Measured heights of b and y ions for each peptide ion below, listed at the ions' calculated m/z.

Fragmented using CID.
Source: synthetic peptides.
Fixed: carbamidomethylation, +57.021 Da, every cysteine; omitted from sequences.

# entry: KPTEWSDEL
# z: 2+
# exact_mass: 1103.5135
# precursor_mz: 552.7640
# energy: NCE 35
mz | Rel. Int. (%) | Annotation
:-: | :-: | :-:
226.155 | 10 | b2
261.145 | 7 | y2
327.203 | 4 | b3
376.171 | 5 | y3
422.695 | 19 | b7^2+
456.245 | 29 | b4
463.203 | 13 | y4
487.217 | 100 | b8^2+
642.325 | 35 | b5
649.283 | 20 | y5
729.357 | 20 | b6
778.325 | 3 | y6
844.384 | 43 | b7
879.373 | 5 | y7
973.426 | 93 | b8
976.426 | 2 | y8

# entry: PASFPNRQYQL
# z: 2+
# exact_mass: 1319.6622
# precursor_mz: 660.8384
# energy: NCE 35
mz | Rel. Int. (%) | Annotation
:-: | :-: | :-:
256.129 | 10 | b3
260.160 | 4 | y2
385.701 | 18 | b7^2+
403.198 | 14 | b4
423.224 | 4 | y3
449.730 | 2 | b8^2+
459.743 | 15 | y7^2+
500.250 | 5 | b5
531.262 | 8 | b9^2+
533.277 | 4 | y8^2+
551.282 | 4 | y4
576.793 | 15 | y9^2+
595.291 | 100 | b10^2+
612.312 | 6 | y10^2+
614.293 | 5 | b6
707.383 | 4 | y5
770.394 | 5 | b7
821.426 | 6 | y6
898.453 | 11 | b8
918.479 | 71 | y7
1061.516 | 21 | b9
1065.548 | 9 | y8
1152.580 | 15 | y9
1223.617 | 2 | y10

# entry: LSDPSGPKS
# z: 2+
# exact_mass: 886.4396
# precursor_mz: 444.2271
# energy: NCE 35
mz | Rel. Int. (%) | Annotation
:-: | :-: | :-:
201.123 | 35 | b2
286.656 | 2 | y6^2+
316.150 | 21 | b3
331.198 | 2 | y3
344.169 | 9 | y7^2+
388.219 | 7 | y4
391.706 | 7 | b8^2+
413.203 | 2 | b4
475.251 | 3 | y5
500.235 | 4 | b5
557.257 | 3 | b6
572.304 | 70 | y6
654.309 | 3 | b7
687.331 | 100 | y7
774.363 | 35 | y8
782.404 | 4 | b8

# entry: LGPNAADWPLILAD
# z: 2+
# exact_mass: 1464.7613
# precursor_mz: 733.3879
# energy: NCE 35
mz | Rel. Int. (%) | Annotation
:-: | :-: | :-:
318.166 | 26 | y3
431.250 | 6 | y4
524.283 | 3 | b6
639.310 | 17 | b7
641.387 | 57 | y6
825.389 | 54 | b8
827.466 | 17 | y7
942.493 | 6 | y8
1013.530 | 3 | y9
1035.526 | 20 | b10
1148.610 | 100 | b11
1261.694 | 23 | b12

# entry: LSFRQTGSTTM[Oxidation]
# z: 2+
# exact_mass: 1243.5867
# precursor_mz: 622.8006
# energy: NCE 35
mz | Rel. Int. (%) | Annotation
:-: | :-: | :-:
267.101 | 44 | y2
368.149 | 18 | y3
395.714 | 3 | b7^2+
455.181 | 12 | y4
489.754 | 6 | b9^2+
504.293 | 26 | b4
512.202 | 41 | y5
522.743 | 24 | y9^2+
540.278 | 32 | b10^2+
566.259 | 53 | y10^2+
613.250 | 71 | y6
632.352 | 24 | b5
733.399 | 74 | b6
741.308 | 9 | y7
790.421 | 44 | b7
877.453 | 53 | b8
897.409 | 18 | y8
978.500 | 65 | b9
1044.478 | 9 | y9
1079.548 | 100 | b10
1131.510 | 6 | y10

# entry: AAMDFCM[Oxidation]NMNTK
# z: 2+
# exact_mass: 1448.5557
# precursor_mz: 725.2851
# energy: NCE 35
mz | Rel. Int. (%) | Annotation
:-: | :-: | :-:
248.160 | 10 | y2
274.122 | 3 | b3
362.203 | 18 | y3
389.149 | 13 | b4
457.680 | 3 | y7^2+
493.244 | 10 | y4
531.214 | 11 | y8^2+
536.217 | 15 | b5
588.728 | 10 | y9^2+
607.287 | 23 | y5
654.248 | 100 | y10^2+
689.767 | 15 | y11^2+
696.248 | 10 | b6
754.322 | 20 | y6
843.283 | 10 | b7
914.353 | 51 | y7
957.326 | 8 | b8
1061.421 | 39 | y8
1088.367 | 20 | b9
1176.448 | 37 | y9
1202.410 | 15 | b10
1303.457 | 10 | b11
1307.489 | 4 | y10

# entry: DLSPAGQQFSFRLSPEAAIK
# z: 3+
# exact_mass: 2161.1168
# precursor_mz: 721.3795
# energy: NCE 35
mz | Rel. Int. (%) | Annotation
:-: | :-: | :-:
229.118 | 3 | b2
316.150 | 7 | b3
609.846 | 3 | y11^2+
683.380 | 3 | y12^2+
747.409 | 3 | y13^2+
811.438 | 3 | y14^2+
839.949 | 14 | y15^2+
875.468 | 7 | y16^2+
923.994 | 100 | y17^2+
967.510 | 34 | y18^2+

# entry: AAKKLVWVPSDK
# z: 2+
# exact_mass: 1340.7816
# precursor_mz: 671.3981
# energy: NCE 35
mz | Rel. Int. (%) | Annotation
:-: | :-: | :-:
262.140 | 5 | y2
271.176 | 4 | b3
349.172 | 5 | y3
366.190 | 2 | y6^2+
399.271 | 12 | b4
446.225 | 100 | y4
497.316 | 2 | b9^2+
512.355 | 20 | b5
536.313 | 9 | y9^2+
540.832 | 5 | b10^2+
545.293 | 30 | y5
598.345 | 39 | b11^2+
600.361 | 22 | y10^2+
611.424 | 40 | b6
635.880 | 24 | y11^2+
731.372 | 52 | y6
797.503 | 25 | b7
830.441 | 49 | y7
896.572 | 94 | b8
943.525 | 60 | y8
993.624 | 4 | b9
1071.620 | 34 | y9
1080.656 | 3 | b10
1195.683 | 12 | b11
1199.715 | 1 | y10

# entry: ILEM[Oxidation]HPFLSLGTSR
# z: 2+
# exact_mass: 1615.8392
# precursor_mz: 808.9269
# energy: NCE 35
mz | Rel. Int. (%) | Annotation
:-: | :-: | :-:
356.218 | 2 | b3
420.220 | 6 | y4
440.748 | 2 | y8^2+
503.253 | 3 | b4
533.304 | 5 | y5
557.804 | 4 | y10^2+
599.320 | 4 | b10^2+
620.336 | 17 | y6
631.322 | 17 | y11^2+
640.312 | 23 | b5
678.355 | 3 | b12^2+
695.843 | 14 | y12^2+
721.871 | 2 | b13^2+
733.420 | 8 | y7
737.365 | 2 | b6
752.385 | 10 | y13^2+
880.489 | 5 | y8
884.433 | 4 | b7
977.541 | 100 | y9
997.518 | 8 | b8
1084.550 | 2 | b9
1114.600 | 18 | y10
1197.634 | 4 | b10
1261.636 | 2 | y11
1355.703 | 2 | b12
1390.678 | 1 | y12

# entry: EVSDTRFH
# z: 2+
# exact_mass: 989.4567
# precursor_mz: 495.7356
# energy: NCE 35
mz | Rel. Int. (%) | Annotation
:-: | :-: | :-:
156.077 | 22 | y1
229.118 | 19 | b2
280.651 | 23 | y4^2+
303.145 | 10 | y2
316.150 | 1 | b3
338.164 | 6 | y5^2+
381.680 | 69 | y6^2+
418.201 | 1 | b7^2+
431.177 | 27 | b4
459.246 | 12 | y3
532.225 | 2 | b5
560.294 | 50 | y4
675.321 | 15 | y5
688.326 | 7 | b6
762.353 | 100 | y6
835.394 | 22 | b7

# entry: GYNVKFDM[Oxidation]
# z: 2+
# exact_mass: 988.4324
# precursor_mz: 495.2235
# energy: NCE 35
mz | Rel. Int. (%) | Annotation
:-: | :-: | :-:
166.053 | 11 | y1
221.092 | 29 | b2
281.080 | 6 | y2
328.160 | 5 | y5^2+
335.135 | 21 | b3
385.181 | 18 | y6^2+
412.701 | 14 | b7^2+
428.149 | 18 | y3
434.203 | 37 | b4
466.713 | 4 | y7^2+
556.244 | 71 | y4
562.298 | 4 | b5
655.312 | 42 | y5
709.367 | 7 | b6
769.355 | 100 | y6
824.394 | 17 | b7